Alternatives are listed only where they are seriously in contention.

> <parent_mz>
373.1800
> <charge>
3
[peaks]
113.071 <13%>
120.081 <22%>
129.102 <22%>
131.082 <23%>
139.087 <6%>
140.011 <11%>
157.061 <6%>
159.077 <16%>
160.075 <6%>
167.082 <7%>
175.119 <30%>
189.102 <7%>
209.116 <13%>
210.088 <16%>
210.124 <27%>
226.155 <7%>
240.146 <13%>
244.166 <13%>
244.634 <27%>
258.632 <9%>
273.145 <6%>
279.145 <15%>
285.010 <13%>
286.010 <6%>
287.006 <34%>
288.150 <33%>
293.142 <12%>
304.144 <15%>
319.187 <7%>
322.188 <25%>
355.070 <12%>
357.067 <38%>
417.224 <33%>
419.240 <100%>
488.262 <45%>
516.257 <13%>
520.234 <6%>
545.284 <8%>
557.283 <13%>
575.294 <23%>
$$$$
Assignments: no assignments
Likeliest peptide: no peptide assigned
Precursor neutral mass: 1116.518 Da

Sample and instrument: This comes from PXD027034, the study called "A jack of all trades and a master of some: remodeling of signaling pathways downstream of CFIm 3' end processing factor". The sample derives from Homo sapiens. Experimental condition: material: cultured cells (cell line). Measured on Q Exactive HF.